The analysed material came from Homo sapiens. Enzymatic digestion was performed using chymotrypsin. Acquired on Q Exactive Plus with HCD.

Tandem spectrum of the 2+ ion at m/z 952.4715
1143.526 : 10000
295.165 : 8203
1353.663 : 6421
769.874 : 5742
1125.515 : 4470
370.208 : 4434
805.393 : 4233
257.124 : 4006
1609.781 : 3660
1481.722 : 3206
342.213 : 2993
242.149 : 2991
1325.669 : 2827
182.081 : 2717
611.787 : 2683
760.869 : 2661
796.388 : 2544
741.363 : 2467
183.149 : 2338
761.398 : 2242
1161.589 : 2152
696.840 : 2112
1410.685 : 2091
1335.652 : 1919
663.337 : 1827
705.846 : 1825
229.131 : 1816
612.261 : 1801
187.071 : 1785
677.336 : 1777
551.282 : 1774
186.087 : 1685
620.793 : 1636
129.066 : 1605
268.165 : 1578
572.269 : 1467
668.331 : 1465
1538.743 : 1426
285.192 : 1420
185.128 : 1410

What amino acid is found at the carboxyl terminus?
Y (tyrosine).

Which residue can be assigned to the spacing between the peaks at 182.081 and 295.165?
gap=113.084; residue=leucine or isoleucine (L/I); residue mass=113.084

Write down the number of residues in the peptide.
It has 19 residues.

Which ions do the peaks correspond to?
182.081: y1+ | 295.165: y2+ | 551.282: y6+ | 1161.589: y11+ | 187.071: b2+ | 1143.526: b11+ | 572.269: b11++ | 620.793: b12++ | 1353.663: b13+ | 677.336: b13++ | 1410.685: b14+ | 705.846: b14++ | 1481.722: b15+ | 741.363: b15++ | 1538.743: b16+ | 769.874: b16++ | 1609.781: b17+ | 805.393: b17++ | 612.261: b7-H2O+ | 1125.515: b11-H2O+ | 611.787: b12-H2O++ | 1335.652: b13-H2O+ | 668.331: b13-H2O++ | 696.840: b14-H2O++ | 760.869: b16-H2O++ | 796.388: b17-H2O++ | 1325.669: a13+ | 129.066: internal-GA | 185.128: internal-AL | 186.087: internal-GAG | 242.149: internal-IGA | 257.124: internal-GAGA | 268.165: internal-PIG

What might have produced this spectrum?
1. EGEGSGLIREDPIGAGALY | near certain, 99%

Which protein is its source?
NADH-ubiquinone oxidoreductase chain 6 (MT-ND6, P03923), residues 128 to 146.

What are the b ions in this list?
b2, b11, b12, b13, b14, b15, b16 and b17.

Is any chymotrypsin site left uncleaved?
After L7 and L18; 2 in total.